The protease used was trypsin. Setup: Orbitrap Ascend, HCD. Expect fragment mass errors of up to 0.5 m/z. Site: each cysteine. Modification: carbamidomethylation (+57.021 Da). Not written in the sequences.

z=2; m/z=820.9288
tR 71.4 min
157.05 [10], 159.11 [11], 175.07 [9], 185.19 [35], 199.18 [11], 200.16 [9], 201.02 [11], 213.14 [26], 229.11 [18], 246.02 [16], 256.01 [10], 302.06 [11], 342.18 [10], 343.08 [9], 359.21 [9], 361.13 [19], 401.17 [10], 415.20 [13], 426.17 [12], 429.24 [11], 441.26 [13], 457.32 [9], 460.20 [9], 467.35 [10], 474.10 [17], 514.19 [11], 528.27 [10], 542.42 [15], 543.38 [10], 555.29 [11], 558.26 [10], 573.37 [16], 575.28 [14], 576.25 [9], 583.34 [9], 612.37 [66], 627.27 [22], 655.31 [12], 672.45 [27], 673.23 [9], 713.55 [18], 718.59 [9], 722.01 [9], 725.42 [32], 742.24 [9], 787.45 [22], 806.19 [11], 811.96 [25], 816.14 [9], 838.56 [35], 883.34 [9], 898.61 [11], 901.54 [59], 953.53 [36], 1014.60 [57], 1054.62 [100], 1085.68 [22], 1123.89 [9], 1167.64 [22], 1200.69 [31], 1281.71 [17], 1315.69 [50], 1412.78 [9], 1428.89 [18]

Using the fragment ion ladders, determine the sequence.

With a charge of 2+, the precursor at m/z 820.9288 amounts to 1639.843 Da as a neutral molecule.

y ladder from the C-terminus, baseline water + proton = 19.018:
y(n) 185.19: +166.17 = a gap, left open
y(n) 426.17: +240.98 = a gap that fits K/Q + L/I (order open)
y(n) 555.29: +129.12 = E
y(n) 612.37: +57.08 = G
y(n) 725.42: +113.05 = L/I
y(n) 838.56: +113.14 = L/I
y(n) 953.53: +114.97 = D
y(n) 1054.62: +101.09 = T
y(n) 1167.64: +113.02 = L/I
y(n) 1281.71: +114.07 = N
y(n) 1412.78: +131.07 = M
MH+ minus the last y ion: 228.07 = a gap that fits D + L/I, or E + V, or M + P, or N + N (order open)

b ions read from the N-terminal end; the starting point is a proton (1.007):
b2 229.11: +228.10 = a gap that fits D + L/I, or E + V, or M + P, or N + N (order open)
b4 474.10: +244.99 = a gap that fits M + N (order open)

Result: [228.10]MNLTDLLGE[240.98][166.17], incomplete where a mass is shown. Mass does not tell L from I, so L stands for either.

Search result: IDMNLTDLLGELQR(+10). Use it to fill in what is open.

ID weighs 228.111, for the gap of 228.10.
LQ weighs 241.143, for the gap of 240.98.
R(+10) weighs 166.109, for the gap of 166.17.
Total: 1639.848 Da calculated, 1639.843 Da from the precursor.

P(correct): 0.99
Peak identities: 185.19 is y(1) | 426.17 is y(3) | 555.29 is y(4) | 612.37 is y(5) | 725.42 is y(6) | 838.56 is y(7) | 953.53 is y(8) | 1054.62 is y(9) | 1167.64 is y(10) | 1281.71 is y(11) | 1412.78 is y(12) | 229.11 is b(2) | 474.10 is b(4) | 342.18 is b(3)-H2O | 811.96 is parent-H2O^2